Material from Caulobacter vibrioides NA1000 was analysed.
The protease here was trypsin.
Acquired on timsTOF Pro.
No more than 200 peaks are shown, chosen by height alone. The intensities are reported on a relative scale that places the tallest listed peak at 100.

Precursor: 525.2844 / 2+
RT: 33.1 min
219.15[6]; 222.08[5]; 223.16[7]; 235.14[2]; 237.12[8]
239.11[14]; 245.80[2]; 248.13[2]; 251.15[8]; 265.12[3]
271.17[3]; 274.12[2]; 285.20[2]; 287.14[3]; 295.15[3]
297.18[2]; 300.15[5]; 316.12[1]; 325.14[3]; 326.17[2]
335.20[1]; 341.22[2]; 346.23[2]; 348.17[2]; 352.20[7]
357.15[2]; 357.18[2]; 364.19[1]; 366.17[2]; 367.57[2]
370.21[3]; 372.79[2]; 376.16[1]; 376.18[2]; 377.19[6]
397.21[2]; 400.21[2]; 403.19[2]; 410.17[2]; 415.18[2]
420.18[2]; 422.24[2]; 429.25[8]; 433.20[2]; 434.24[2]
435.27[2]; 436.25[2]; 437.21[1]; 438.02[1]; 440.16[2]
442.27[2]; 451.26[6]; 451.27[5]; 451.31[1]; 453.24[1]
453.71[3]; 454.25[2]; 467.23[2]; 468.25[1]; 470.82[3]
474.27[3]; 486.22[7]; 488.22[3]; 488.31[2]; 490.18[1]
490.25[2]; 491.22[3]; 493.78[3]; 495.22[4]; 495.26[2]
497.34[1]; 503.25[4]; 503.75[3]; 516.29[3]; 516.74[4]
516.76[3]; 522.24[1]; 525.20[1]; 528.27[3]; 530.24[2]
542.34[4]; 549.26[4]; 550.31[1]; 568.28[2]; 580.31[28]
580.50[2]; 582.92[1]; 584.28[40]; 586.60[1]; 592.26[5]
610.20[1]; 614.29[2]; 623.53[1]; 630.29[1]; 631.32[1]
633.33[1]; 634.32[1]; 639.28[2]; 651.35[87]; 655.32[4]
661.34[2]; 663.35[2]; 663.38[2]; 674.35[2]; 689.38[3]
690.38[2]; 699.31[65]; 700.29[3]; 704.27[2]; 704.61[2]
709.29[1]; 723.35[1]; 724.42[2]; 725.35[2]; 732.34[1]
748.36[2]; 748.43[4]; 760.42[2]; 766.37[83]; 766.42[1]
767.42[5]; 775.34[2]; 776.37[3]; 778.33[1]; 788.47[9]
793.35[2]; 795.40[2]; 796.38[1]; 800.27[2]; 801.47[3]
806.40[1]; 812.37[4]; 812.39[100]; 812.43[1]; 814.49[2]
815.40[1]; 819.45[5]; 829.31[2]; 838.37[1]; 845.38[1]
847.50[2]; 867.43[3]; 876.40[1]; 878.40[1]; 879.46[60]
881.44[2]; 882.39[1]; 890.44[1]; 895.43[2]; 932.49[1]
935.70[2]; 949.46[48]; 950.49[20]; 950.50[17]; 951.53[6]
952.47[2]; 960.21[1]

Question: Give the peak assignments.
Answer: 271.17 y2-NH3, 316.12 internal DAE, 434.24 y3-NH3, 451.27 y3, 516.29 precursor-H2O++, 580.31 y4, 633.33 y5-H2O, 634.32 y5-NH3, 651.35 y5, 748.36 y6-H2O, 766.37 y6, 879.46 y7, 932.49 y8-H2O, 950.50 y8

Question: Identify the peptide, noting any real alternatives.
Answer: VALDAEYLR
Confidence: 99%
Could also be: none found
Likely also present: THLDFFDR (2+), giving 239.11 b2, 437.21 y3, 467.23 b4, 584.28 y4, 699.31 y5, 812.39 y6, 949.46 y7